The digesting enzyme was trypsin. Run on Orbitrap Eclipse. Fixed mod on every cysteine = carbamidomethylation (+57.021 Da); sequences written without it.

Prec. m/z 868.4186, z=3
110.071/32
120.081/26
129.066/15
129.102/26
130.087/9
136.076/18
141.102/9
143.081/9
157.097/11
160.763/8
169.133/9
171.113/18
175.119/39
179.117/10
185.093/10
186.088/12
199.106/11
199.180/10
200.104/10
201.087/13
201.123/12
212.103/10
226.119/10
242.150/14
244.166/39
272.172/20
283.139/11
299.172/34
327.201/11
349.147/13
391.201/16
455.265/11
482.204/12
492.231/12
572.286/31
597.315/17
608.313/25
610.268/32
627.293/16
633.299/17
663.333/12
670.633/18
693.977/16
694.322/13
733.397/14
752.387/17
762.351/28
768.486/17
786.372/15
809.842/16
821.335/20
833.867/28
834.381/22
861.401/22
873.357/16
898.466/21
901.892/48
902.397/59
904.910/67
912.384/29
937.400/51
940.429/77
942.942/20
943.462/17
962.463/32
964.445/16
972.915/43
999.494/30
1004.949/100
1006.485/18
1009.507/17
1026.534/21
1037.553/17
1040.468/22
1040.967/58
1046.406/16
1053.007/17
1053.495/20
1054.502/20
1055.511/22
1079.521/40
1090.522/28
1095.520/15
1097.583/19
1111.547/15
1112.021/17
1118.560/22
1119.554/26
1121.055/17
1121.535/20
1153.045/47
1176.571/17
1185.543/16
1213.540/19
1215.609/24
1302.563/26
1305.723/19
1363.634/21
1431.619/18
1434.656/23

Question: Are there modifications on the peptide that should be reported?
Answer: Yes, specifically oxidation on M21.

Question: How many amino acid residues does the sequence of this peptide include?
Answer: Length: 23 residues.

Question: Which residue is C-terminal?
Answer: Residue: lysine (K).

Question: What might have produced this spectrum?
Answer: LGQFCLALEHACIQTVENGAM[Oxidation]PK, very strong

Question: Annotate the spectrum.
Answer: 110.071 Imm-H, 120.081 Imm-F, 129.102 y1-H2O, 130.087 y1-NH3, 171.113 b2, 244.166 y2, 299.172 b3, 327.201 y3-CH4SO, 391.201 y3, 455.265 y5-CH4SO, 492.231 FCLA internal, 633.299 y6, 762.351 y7, 786.372 y14(2+), 898.466 y9-CH4SO, 962.463 y9, 999.494 y18(2+), 1079.521 y19(2+), 1090.522 y10, 1153.045 y20(2+), 1363.634 y12

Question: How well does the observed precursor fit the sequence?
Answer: The mass error is -0.1 ppm, as the calculated m/z is 868.4187.